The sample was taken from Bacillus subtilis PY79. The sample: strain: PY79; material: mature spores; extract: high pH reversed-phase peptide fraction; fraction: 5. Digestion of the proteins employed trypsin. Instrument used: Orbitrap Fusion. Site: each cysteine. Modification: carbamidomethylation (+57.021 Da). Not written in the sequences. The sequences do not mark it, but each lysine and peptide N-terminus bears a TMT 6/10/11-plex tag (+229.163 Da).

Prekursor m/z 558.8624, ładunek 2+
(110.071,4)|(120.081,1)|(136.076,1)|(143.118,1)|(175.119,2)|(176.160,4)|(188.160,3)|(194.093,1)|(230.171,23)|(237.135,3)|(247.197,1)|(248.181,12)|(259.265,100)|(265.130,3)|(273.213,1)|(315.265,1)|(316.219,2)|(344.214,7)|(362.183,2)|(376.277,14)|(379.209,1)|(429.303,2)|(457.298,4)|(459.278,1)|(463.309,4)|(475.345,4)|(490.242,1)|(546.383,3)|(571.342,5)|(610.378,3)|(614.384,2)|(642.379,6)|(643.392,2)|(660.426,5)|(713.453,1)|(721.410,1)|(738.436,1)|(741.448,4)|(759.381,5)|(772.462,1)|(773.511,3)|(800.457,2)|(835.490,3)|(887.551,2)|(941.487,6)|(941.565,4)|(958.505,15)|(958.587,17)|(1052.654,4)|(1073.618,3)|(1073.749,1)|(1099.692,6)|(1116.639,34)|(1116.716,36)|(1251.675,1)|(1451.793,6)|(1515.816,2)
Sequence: AGVNAVK (90%)
PTMs: only the fixed ones
Precursor error: +3.0 ppm
Matched intensity: 29%
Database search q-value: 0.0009
Precursor neutral mass: 1115.710 Da
Stretches of unproven order: A1-V3
Fragment annotation:
230.171 → whole tag
273.213 → a1
376.277 → y1
429.303 → a3
457.298 → b3
475.345 → y2
546.383 → y3
571.342 → b4
614.384 → a5
642.379 → b5
660.426 → y4
713.453 → a6
741.448 → b6
1116.716 → precursor